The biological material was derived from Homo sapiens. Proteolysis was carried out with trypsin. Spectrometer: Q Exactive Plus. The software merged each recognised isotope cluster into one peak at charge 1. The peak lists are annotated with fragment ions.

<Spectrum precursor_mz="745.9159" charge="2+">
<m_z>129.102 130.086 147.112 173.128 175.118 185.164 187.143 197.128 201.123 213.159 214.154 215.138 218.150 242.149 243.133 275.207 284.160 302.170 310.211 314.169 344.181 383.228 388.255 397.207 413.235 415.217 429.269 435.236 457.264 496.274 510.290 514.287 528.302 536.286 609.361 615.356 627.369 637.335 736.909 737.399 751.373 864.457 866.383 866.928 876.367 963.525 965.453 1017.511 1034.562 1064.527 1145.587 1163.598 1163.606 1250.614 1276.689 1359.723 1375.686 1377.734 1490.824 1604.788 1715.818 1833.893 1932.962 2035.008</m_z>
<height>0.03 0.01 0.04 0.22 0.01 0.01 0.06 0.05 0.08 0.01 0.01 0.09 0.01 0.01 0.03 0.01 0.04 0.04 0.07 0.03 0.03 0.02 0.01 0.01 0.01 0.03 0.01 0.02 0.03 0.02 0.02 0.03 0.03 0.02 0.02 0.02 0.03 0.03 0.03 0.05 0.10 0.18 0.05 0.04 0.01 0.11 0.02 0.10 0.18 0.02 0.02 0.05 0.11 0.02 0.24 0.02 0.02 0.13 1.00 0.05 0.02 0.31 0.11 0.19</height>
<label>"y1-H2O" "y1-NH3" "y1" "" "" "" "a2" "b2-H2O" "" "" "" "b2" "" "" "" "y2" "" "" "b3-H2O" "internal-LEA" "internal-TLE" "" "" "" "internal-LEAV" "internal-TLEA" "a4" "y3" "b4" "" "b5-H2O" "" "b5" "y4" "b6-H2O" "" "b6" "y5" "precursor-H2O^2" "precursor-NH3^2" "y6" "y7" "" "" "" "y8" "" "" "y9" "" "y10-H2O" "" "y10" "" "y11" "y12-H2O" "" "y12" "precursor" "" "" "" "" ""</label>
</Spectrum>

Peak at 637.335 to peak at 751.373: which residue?
The observed gap, 114.038, agrees with the residue mass of asparagine (N), 114.043.

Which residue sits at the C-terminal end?
Lysine (K)

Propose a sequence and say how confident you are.
1) ITLEAVLNTTC[+57.0215]KK (99%)

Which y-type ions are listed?
y1, y2, y3, y4, y5, y6, y7, y8, y9, y10, y11 and y12.

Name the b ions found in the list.
b2, b4, b5 and b6.

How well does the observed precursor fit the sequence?
That is an error of -0.1 ppm, since the calculated m/z is 745.9160.

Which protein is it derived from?
Zinc finger CCHC domain-containing protein 17 (ZCCHC17, Q9NP64), residues 123 to 135.